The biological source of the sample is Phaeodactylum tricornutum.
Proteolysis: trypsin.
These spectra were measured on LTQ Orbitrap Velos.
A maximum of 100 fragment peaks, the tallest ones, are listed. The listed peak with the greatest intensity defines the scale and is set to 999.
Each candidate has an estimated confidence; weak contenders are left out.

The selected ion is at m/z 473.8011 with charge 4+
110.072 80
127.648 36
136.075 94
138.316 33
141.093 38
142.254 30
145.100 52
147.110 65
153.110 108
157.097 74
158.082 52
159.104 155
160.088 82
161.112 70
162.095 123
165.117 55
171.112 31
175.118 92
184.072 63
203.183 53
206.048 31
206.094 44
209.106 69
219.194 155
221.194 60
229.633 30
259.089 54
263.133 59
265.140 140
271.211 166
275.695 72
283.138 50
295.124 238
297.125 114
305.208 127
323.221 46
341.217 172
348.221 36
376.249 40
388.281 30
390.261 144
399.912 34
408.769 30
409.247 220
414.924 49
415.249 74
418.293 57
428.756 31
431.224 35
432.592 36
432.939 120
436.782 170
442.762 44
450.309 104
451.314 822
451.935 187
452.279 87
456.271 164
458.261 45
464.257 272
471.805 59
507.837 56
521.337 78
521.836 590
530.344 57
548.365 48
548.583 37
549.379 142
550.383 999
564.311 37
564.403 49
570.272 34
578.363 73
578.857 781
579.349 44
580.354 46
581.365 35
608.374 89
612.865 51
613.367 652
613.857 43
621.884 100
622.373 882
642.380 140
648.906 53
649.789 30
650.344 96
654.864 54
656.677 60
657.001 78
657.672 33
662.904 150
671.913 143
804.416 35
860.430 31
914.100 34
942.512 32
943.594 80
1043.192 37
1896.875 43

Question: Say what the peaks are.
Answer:
  451.314 y1+ +K(itraq8)
  550.383 y2+ +V
  275.695 y2++
  436.782 b5++
  943.594 b6+ +A
  521.836 b7++ +V
  578.857 b8++ +N
  622.373 b9++ +S
  671.913 b10++ +V
  613.367 b9-H2O++
  613.857 b9-NH3++
  662.904 b10-H2O++
  171.112 internal-GI

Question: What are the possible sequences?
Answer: {"(itraq8)-RGIQLAVNSVVK(itraq8)": 0.98}